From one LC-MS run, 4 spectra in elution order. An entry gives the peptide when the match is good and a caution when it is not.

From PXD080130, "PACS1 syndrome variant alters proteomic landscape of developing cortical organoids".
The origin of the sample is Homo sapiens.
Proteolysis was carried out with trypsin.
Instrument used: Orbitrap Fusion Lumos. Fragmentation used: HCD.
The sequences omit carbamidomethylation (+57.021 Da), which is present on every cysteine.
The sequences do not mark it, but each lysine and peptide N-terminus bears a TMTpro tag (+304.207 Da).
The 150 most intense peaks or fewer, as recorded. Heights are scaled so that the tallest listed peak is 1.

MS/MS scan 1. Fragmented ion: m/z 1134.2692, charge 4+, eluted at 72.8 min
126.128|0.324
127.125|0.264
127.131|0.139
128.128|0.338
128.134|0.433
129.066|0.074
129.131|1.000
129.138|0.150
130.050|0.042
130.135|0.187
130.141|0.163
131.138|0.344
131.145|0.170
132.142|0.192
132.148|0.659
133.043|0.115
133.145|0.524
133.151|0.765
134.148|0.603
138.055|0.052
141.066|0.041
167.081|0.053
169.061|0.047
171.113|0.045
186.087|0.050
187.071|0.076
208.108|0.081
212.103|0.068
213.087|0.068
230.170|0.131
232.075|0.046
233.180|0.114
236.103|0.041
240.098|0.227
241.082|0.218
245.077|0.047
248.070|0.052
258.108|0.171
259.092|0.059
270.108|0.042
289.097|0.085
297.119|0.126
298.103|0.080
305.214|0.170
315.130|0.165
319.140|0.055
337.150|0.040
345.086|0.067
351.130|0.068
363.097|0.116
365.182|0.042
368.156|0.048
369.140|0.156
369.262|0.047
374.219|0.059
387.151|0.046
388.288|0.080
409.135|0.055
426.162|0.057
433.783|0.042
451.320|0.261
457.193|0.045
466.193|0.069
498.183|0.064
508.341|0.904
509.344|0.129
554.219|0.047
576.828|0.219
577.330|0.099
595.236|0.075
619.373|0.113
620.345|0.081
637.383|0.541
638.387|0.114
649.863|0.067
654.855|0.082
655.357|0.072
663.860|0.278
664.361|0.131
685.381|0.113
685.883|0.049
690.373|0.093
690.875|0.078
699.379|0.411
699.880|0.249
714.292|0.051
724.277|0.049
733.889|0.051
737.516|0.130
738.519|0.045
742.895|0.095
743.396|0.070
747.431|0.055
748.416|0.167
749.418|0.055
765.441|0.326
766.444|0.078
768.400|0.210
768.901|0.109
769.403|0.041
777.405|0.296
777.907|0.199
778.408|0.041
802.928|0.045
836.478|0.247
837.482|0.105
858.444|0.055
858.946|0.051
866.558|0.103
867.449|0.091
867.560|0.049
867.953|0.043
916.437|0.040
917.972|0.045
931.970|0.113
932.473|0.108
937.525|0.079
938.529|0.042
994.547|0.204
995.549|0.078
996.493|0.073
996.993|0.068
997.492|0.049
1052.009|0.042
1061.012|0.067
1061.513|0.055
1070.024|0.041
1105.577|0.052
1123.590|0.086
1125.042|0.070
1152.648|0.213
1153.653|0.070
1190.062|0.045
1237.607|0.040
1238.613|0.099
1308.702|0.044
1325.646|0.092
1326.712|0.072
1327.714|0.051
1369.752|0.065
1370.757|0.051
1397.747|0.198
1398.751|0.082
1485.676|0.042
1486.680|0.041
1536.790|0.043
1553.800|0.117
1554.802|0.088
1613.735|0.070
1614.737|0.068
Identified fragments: 126.128 = reporter; 127.125 = reporter; 127.131 = reporter; 128.128 = reporter; 128.134 = reporter; 129.066 = internal-GA; 129.131 = reporter; 129.138 = reporter; 130.135 = reporter; 130.141 = reporter; 131.138 = reporter; 131.145 = reporter; 132.142 = reporter; 132.148 = reporter; 133.043 = imm. C(cam); 133.145 = reporter; 133.151 = reporter; 134.148 = reporter; 169.061 = internal-EG-H2O; 171.113 = internal-IG; 186.087 = internal-QG; 187.071 = internal-EG; 232.075 = internal-AC; 240.098 = internal-EQ-H2O; 241.082 = internal-EE-H2O; 245.077 = internal-DE; 248.070 = internal-CS; 258.108 = internal-EQ; 259.092 = internal-EE; 289.097 = internal-GAC; 297.119 = internal-EQG-H2O; 305.214 = cleaved tag; 315.130 = internal-EQG; 345.086 = internal-CSD-H2O; 363.097 = internal-CSD; 369.140 = internal-EEQ-H2O; 369.262 = b1++; 374.219 = y4-H2O++; 387.151 = internal-EEQ; 433.783 = b2++; 451.320 = y1; 457.193 = internal-PTEE; 508.341 = y2; 509.344 = y2 isotope; 576.828 = b6++; 577.330 = b6++ isotope; 619.373 = y3-H2O; 620.345 = b7++; 637.383 = y3; 638.387 = y3 isotope; 654.855 = b8-H2O++; 655.357 = b8-H2O++ isotope; 663.860 = b8++; 664.361 = b8++ isotope; 690.373 = b9-H2O++; 690.875 = b9-H2O++ isotope; 699.379 = b9++; 699.880 = b9++ isotope; 714.292 = internal-PTEEEQ; 733.889 = b10-H2O++; 737.516 = b1; 738.519 = b1 isotope; 742.895 = b10++; 743.396 = b10++ isotope; 747.431 = y4-H2O; 748.416 = y4-NH3; 749.418 = y4-NH3 isotope; 765.441 = y4; 766.444 = y4 isotope; 777.405 = b11-H3PO4++; 777.907 = b11-H3PO4++ isotope; 778.408 = b11-H3PO4++ 2nd isotope; 836.478 = y5; 837.482 = y5 isotope; 866.558 = b2; 867.560 = b2 isotope; 916.437 = b13-H2O++; 937.525 = y6; 938.529 = y6 isotope; 994.547 = y7; 995.549 = y7 isotope; 1070.024 = b16-H3PO4++; 1105.577 = y8-H2O; 1123.590 = y8; 1152.648 = b6; 1153.653 = b6 isotope; 1238.613 = y9; 1308.702 = b8-H2O; 1325.646 = y10; 1326.712 = b8; 1327.714 = b8 isotope; 1369.752 = a9; 1370.757 = a9 isotope; 1397.747 = b9; 1398.751 = b9 isotope; 1485.676 = y11; 1486.680 = y11 isotope; 1553.800 = b11-H3PO4; 1554.802 = b11-H3PO4 isotope; 1613.735 = y13; 1614.737 = y13 isotope
Top candidate: KEGGGDSSASS[+79.9663]PTEEEQEQGEIGACSDEGTAQEGK
Confidence in the match: 75%
Next best: KEGGGDSSAS[+79.9663]SPTEEEQEQGEIGACSDEGTAQEGK [20%]
The doubt is over which residue is modified.

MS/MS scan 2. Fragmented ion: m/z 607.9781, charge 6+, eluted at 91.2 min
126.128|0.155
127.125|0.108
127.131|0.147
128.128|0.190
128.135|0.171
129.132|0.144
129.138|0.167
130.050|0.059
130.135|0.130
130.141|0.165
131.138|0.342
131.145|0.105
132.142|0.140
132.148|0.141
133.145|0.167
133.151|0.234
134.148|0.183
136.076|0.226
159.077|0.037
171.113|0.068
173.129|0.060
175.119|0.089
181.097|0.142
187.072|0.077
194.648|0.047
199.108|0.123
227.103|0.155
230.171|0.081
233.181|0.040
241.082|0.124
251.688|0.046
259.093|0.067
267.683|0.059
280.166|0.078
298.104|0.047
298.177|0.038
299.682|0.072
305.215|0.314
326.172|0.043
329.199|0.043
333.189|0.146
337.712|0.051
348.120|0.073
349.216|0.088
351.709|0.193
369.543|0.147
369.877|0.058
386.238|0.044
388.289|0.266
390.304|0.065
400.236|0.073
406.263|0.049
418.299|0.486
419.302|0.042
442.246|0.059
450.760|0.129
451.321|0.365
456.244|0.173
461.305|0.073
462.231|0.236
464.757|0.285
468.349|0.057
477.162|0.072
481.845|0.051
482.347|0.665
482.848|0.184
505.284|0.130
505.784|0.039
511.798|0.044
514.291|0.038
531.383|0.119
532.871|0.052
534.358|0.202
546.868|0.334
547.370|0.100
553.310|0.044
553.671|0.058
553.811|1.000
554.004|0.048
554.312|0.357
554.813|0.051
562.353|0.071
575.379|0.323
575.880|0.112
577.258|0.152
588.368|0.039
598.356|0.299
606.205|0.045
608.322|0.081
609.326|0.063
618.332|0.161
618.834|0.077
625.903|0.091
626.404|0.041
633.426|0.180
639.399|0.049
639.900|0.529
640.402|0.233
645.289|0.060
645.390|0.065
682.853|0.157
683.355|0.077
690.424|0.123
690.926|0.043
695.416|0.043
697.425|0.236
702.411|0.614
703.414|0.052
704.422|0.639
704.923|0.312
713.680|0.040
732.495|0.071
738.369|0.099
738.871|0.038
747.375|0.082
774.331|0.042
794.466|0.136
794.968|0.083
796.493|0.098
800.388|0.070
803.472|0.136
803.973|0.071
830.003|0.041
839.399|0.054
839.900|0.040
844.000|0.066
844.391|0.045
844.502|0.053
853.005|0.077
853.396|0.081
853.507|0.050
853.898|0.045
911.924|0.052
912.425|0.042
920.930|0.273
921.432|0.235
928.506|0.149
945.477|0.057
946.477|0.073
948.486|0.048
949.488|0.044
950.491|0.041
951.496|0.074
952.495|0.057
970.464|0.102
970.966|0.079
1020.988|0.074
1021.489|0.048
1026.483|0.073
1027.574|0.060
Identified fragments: 126.128 = reporter; 127.125 = reporter; 127.131 = reporter; 128.128 = reporter; 128.135 = reporter; 129.132 = reporter; 129.138 = reporter; 130.135 = reporter; 130.141 = reporter; 131.138 = reporter; 131.145 = reporter; 132.142 = reporter; 132.148 = reporter; 133.145 = reporter; 133.151 = reporter; 134.148 = reporter; 136.076 = imm. Y; 159.077 = internal-SA; 171.113 = internal-PT-CO; 175.119 = y1; 181.097 = internal-PT-H2O; 187.072 = internal-EG; 199.108 = internal-PT; 227.103 = internal-EP; 241.082 = internal-EE-H2O; 259.093 = internal-EE; 280.166 = internal-PTV-H2O; 298.177 = internal-PTV; 305.215 = cleaved tag; 333.189 = y3; 369.543 = y7+++; 369.877 = y7+++ isotope; 390.304 = a1; 418.299 = b1; 419.302 = b1 isotope; 462.231 = y4; 482.347 = b3++; 482.848 = b3++ isotope; 505.284 = y6++; 505.784 = y6++ isotope; 531.383 = b2; 534.358 = internal-KE-CO; 546.868 = b4++; 547.370 = b4++ isotope; 553.811 = y7++; 554.312 = y7++ isotope; 554.813 = y7++ 2nd isotope; 562.353 = internal-KE; 575.379 = b5++; 575.880 = b5++ isotope; 577.258 = y5; 618.332 = y8++; 618.834 = y8++ isotope; 639.900 = b6++; 640.402 = b6++ isotope; 645.390 = internal-PKD; 682.853 = y9++; 683.355 = y9++ isotope; 695.416 = b7-H2O++; 704.422 = b7++; 704.923 = b7++ isotope; 738.369 = y10-H2O++; 738.871 = y10-H2O++ isotope; 747.375 = y10++; 794.466 = b9-H2O++; 794.968 = b9-H2O++ isotope; 803.472 = b9++; 803.973 = b9++ isotope; 839.399 = y12-H3PO4++; 839.900 = y12-H3PO4++ isotope; 844.000 = b10-H2O++; 844.502 = b10-H2O++ isotope; 853.005 = b10++; 853.507 = b10++ isotope; 920.930 = y13-H3PO4++; 921.432 = y13-H3PO4++ isotope; 970.464 = y14-H3PO4++; 970.966 = y14-H3PO4++ isotope; 1020.988 = y15-H3PO4++; 1021.489 = y15-H3PO4++ isotope
Top candidate: LLKEGEEPTVYS[+79.9663]DEEEPKDESAR
Confidence in the match: 98%
Bond coverage: 18 of 22

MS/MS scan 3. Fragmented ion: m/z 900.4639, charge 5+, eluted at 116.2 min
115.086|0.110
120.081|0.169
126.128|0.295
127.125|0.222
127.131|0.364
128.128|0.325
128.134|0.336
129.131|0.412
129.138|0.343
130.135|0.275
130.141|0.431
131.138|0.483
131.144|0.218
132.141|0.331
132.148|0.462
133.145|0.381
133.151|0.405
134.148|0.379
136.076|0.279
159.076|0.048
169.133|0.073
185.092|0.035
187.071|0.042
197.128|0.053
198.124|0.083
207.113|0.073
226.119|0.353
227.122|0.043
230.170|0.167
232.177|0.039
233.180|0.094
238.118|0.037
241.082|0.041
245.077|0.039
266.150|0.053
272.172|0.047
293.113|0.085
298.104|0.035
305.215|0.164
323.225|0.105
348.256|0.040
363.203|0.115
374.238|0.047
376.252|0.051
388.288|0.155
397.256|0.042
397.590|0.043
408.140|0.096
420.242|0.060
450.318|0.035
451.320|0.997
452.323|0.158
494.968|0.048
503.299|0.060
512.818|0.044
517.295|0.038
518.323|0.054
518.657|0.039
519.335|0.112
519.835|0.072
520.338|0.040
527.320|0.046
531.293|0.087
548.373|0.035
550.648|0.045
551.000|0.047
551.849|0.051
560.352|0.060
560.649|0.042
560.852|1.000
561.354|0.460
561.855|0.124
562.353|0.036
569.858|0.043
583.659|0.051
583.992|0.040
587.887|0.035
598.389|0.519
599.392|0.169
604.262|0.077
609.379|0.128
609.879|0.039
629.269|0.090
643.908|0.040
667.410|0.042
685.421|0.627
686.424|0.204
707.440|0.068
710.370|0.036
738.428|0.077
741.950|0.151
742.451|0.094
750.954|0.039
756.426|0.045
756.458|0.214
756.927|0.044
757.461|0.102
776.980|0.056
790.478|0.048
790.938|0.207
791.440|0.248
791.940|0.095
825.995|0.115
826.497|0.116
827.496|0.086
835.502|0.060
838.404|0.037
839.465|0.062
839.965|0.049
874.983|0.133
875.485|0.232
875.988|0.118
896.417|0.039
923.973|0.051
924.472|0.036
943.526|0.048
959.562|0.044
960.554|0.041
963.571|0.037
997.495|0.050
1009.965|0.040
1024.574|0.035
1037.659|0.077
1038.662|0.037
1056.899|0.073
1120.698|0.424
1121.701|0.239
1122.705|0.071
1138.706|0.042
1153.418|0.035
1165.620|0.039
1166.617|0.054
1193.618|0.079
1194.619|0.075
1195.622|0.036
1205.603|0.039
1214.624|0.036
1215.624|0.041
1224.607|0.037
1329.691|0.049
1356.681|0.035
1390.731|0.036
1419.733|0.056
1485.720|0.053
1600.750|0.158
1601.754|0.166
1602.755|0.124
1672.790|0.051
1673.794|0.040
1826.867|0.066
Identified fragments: 120.081 = imm. F; 126.128 = reporter; 127.125 = reporter; 127.131 = reporter; 128.128 = reporter; 128.134 = reporter; 129.131 = reporter; 129.138 = reporter; 130.135 = reporter; 130.141 = reporter; 131.138 = reporter; 131.144 = reporter; 132.141 = reporter; 132.148 = reporter; 133.145 = reporter; 133.151 = reporter; 134.148 = reporter; 136.076 = imm. Y; 159.076 = internal-AS; 169.133 = internal-PV-CO; 185.092 = internal-PS; 187.071 = internal-DA; 197.128 = internal-PV; 198.124 = internal-PQ-CO; 226.119 = internal-PQ; 227.122 = internal-PQ isotope; 245.077 = internal-ED; 266.150 = internal-PAP; 293.113 = internal-YE; 305.215 = cleaved tag; 348.256 = a1; 376.252 = b1; 408.140 = internal-YED; 451.320 = y1; 452.323 = y1 isotope; 519.335 = b4++; 519.835 = b4++ isotope; 520.338 = b4++ 2nd isotope; 560.852 = b5-H3PO4++; 561.354 = b5-H3PO4++ isotope; 561.855 = b5-H3PO4++ 2nd isotope; 562.353 = b5-H3PO4++ 3rd isotope; 598.389 = y2; 599.392 = y2 isotope; 604.262 = internal-PVYED; 609.379 = b6-H3PO4++; 609.879 = b6-H3PO4++ isotope; 629.269 = internal-PPVS[+79.9663]PA; 667.410 = y3-H2O; 685.421 = y3; 686.424 = y3 isotope; 707.440 = b8-H3PO4++; 756.426 = b8++; 756.458 = y4; 756.927 = b8++ isotope; 757.461 = y4 isotope; 790.938 = b9-H3PO4++; 791.440 = b9-H3PO4++ isotope; 791.940 = b9-H3PO4++ 2nd isotope; 839.465 = b10-H3PO4++; 839.965 = b10-H3PO4++ isotope; 874.983 = b11-H3PO4++; 875.485 = b11-H3PO4++ isotope; 875.988 = b11-H3PO4++ 2nd isotope; 923.973 = b11++; 924.472 = b11++ isotope; 1037.659 = b4; 1038.662 = b4 isotope; 1120.698 = b5-H3PO4; 1121.701 = b5-H3PO4 isotope; 1122.705 = b5-H3PO4 2nd isotope; 1205.603 = y19-NH3++; 1215.624 = b17-H3PO4++; 1224.607 = b27+++; 1485.720 = y24-NH3++
Top candidate: AKTQT[+79.9663]PPVS[+79.9663]PAPQPTEERLPSSPVYEDAASFK
Confidence in the match: 90%
Bond coverage: 9 of 31
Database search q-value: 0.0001

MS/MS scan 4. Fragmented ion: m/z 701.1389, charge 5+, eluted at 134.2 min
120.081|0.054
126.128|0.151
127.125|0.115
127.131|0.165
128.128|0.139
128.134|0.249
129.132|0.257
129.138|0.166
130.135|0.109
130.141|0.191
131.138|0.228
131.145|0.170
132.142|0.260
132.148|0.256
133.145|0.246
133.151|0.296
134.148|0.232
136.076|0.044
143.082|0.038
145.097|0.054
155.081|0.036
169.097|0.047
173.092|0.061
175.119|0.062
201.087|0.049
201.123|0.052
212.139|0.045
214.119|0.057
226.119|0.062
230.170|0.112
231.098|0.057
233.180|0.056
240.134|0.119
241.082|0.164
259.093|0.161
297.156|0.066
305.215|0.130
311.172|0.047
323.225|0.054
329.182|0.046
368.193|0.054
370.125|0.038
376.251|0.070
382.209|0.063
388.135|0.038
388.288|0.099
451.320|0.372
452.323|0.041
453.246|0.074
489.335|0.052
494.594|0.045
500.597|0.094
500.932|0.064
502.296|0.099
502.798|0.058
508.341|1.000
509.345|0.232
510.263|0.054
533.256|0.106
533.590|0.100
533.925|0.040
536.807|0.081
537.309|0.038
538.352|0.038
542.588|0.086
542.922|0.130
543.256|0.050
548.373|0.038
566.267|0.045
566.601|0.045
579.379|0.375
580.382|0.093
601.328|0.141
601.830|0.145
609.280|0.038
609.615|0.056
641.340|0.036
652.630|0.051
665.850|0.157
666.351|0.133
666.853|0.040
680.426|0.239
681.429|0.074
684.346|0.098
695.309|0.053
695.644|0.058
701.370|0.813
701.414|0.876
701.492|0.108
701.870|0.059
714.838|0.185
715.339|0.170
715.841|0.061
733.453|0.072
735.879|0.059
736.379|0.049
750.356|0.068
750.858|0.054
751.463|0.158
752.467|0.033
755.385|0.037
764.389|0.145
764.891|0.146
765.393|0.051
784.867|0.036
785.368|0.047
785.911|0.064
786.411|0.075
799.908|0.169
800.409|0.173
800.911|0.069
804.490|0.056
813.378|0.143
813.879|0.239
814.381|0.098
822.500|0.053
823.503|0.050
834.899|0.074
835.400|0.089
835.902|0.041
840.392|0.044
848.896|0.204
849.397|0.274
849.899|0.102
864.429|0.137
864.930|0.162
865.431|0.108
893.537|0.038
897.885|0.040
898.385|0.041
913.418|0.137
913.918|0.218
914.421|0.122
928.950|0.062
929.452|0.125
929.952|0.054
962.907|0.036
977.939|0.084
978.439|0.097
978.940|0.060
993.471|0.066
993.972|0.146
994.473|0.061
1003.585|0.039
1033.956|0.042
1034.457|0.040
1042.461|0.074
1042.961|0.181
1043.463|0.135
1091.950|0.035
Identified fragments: 126.128 = reporter; 127.125 = reporter; 127.131 = reporter; 128.128 = reporter; 128.134 = reporter; 129.132 = reporter; 129.138 = reporter; 130.135 = reporter; 130.141 = reporter; 131.138 = reporter; 131.145 = reporter; 132.142 = reporter; 132.148 = reporter; 133.145 = reporter; 133.151 = reporter; 134.148 = reporter; 143.082 = internal-AA; 145.097 = internal-AT-CO; 155.081 = internal-AT-H2O; 173.092 = internal-AT; 201.087 = internal-EA; 201.123 = internal-IS; 214.119 = internal-AAA; 231.098 = internal-EE-CO; 241.082 = internal-EE-H2O; 259.093 = internal-EE; 305.215 = cleaved tag; 329.182 = internal-GTVA; 370.125 = internal-EEE-H2O; 376.251 = b1; 388.135 = internal-EEE; 451.320 = y1; 452.323 = y1 isotope; 489.335 = b2; 502.296 = b7++; 502.798 = b7++ isotope; 508.341 = y2; 509.345 = y2 isotope; 536.807 = b8-H3PO4++; 537.309 = b8-H3PO4++ isotope; 548.373 = a3; 579.379 = y3; 580.382 = y3 isotope; 601.328 = b9-H3PO4++; 601.830 = b9-H3PO4++ isotope; 665.850 = b10-H3PO4++; 666.351 = b10-H3PO4++ isotope; 666.853 = b10-H3PO4++ 2nd isotope; 680.426 = y4; 681.429 = y4 isotope; 714.838 = b10++; 715.339 = b10++ isotope; 715.841 = b10++ 2nd isotope; 733.453 = y5-H2O; 750.356 = b11++; 750.858 = b11++ isotope; 751.463 = y5; 752.467 = y5 isotope; 784.867 = b12-H3PO4++; 785.368 = b12-H3PO4++ isotope; 804.490 = y6-H2O; 813.378 = b13-H3PO4++; 813.879 = b13-H3PO4++ isotope; 814.381 = b13-H3PO4++ 2nd isotope; 822.500 = y6; 823.503 = y6 isotope; 848.896 = b14-H3PO4++; 849.397 = b14-H3PO4++ isotope; 849.899 = b14-H3PO4++ 2nd isotope; 893.537 = y7; 897.885 = b14++; 898.385 = b14++ isotope; 913.418 = b15-H3PO4++; 913.918 = b15-H3PO4++ isotope; 914.421 = b15-H3PO4++ 2nd isotope; 977.939 = b16-H3PO4++; 978.439 = b16-H3PO4++ isotope; 978.940 = b16-H3PO4++ 2nd isotope; 993.471 = y18-NH3++; 993.972 = y18-NH3++ isotope; 994.473 = y18-NH3++ 2nd isotope; 1003.585 = b7; 1042.461 = b17-H3PO4++; 1042.961 = b17-H3PO4++ isotope; 1043.463 = b17-H3PO4++ 2nd isotope
Top candidate: AISVRGDS[+79.9663]EEAS[+79.9663]GAEEEVGTVAAAATAGK
Confidence in the match: 98%
Bond coverage: 13 of 28
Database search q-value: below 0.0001